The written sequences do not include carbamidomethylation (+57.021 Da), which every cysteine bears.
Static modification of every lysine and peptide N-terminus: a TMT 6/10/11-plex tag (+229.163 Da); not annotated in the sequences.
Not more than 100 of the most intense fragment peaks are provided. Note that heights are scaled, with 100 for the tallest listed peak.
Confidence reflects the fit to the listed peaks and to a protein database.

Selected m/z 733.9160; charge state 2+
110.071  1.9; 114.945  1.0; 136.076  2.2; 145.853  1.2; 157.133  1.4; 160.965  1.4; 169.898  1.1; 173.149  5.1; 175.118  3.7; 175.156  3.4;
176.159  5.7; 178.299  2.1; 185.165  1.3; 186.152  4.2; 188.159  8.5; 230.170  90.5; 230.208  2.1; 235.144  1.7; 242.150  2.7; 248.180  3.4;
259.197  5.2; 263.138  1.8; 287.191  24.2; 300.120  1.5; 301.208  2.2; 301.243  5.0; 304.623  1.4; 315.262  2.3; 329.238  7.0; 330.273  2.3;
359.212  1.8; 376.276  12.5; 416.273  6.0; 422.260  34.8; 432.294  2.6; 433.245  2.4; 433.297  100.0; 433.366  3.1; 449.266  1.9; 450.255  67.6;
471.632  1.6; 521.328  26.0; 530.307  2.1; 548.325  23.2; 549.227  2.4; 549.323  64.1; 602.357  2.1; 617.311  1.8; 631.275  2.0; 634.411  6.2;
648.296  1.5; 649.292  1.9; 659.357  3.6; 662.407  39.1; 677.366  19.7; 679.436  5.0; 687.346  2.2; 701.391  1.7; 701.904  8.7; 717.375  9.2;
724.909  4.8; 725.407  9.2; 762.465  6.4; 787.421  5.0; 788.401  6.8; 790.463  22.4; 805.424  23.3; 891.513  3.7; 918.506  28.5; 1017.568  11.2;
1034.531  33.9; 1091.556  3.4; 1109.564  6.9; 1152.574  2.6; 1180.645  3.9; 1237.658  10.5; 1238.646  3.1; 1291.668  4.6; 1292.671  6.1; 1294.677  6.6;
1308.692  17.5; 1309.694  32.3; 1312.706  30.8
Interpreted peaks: {"376.276": "y1", "433.297": "y2", "548.325": "y3", "677.366": "y4", "805.424": "y5", "918.506": "y6", "1017.568": "y7", "1180.645": "y8", "287.191": "b1", "450.255": "b2", "549.323": "b3", "662.407": "b4", "790.463": "b5", "1034.531": "b7", "1091.556": "b8", "416.273": "y2-17", "659.357": "y4-18", "787.421": "y5-18", "788.401": "y5-17", "259.197": "a1", "422.260": "a2", "521.328": "a3", "634.411": "a4", "762.465": "a5", "724.909": "precursor-18(2+)", "725.407": "precursor-17(2+)", "235.144": "internal YV-28", "242.150": "internal LQ", "263.138": "internal YV", "136.076": "imm. Y", "230.170": "cleaved tag"}
First choice: GYVLQEDGK
Certainty: 0.99
Modifications: only the fixed ones | Elemental formula: C60[13C]8H109N13[15N]2O20 | Backbone bonds with an ion: 8 of 8 | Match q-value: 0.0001

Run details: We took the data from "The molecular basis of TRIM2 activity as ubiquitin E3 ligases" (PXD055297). Species listed for the study: Homo sapiens and Mus musculus. Recorded for this sample: method: TMT isobaric labelling, high pH reversed-phase fractionation, nanoLC-MS/MS DDA; fraction: fraction 11. The proteins had been digested by trypsin. Peptides were fragmented with HCD.